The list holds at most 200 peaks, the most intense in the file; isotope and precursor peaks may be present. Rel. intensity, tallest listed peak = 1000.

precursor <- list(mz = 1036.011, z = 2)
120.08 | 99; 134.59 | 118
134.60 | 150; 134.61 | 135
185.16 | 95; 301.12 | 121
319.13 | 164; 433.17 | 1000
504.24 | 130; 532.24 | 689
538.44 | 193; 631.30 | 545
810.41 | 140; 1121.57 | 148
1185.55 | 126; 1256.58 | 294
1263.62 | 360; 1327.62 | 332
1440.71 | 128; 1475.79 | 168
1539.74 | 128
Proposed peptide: [Acetyl]-MAALTTLFKYIDENQDR (0.60)
Measured neutral mass: 2070.007 Da
Ion assignments:
ion	m/z
immonium F	120.08
y4	532.24
b6	631.30
y10	1327.62
y11	1440.71

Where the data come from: Sample organism: Homo sapiens. Conditions of this sample: strain: HCT116; material: cells; genotype: PSMD6-EGFP-3xFLAG knock-in (homozygous); treatment: formaldehyde cross-linking 0.2%; extract: anti-FLAG pull-down, FLAG peptide elution. Enzymatic digestion was performed using trypsin. Peptides were fragmented with HCD and the spectra were recorded on Q Exactive.